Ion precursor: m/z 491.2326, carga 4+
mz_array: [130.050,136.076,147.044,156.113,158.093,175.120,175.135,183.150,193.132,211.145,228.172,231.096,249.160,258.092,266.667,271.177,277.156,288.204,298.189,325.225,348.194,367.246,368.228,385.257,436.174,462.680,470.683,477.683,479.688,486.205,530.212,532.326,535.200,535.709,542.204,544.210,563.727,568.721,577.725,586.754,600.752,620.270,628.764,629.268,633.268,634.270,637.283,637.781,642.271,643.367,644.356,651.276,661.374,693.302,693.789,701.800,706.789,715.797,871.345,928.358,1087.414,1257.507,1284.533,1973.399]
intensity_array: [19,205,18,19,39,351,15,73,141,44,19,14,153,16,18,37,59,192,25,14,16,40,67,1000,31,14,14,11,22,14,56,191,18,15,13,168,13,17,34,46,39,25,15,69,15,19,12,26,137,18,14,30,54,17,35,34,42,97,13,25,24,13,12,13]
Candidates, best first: {"YIAPC(+57.02)LDSELTEFPLR + a calcium ion in place of two protons (+37.947 Da) (site open)": 0.90}
Species: Mus musculus | Observed mass: 1960.901 Da
Fragment assignments: 136.076 is imm(Y), 158.093 is y1-NH3, 175.120 is y1, 183.150 is internal PL-CO, 193.132 is y3(2+), 211.145 is internal PL, 231.096 is internal TE, 249.160 is a2, 258.092 is internal PC(+57.02), 266.667 is y4(2+), 271.177 is y2-NH3, 277.156 is b2, 288.204 is y2, 348.194 is b3, 367.246 is y3-H2O, 368.228 is y3-NH3, 385.257 is y3, 532.326 is y4, 661.374 is y5, 871.345 is b7, 1087.414 is b9

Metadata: The sample was sourced from Mus musculus. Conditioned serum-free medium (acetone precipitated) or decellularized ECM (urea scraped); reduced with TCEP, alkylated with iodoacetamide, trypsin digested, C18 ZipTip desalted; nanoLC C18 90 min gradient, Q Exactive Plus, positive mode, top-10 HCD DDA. Cleavage enzyme: trypsin. These are HCD spectra.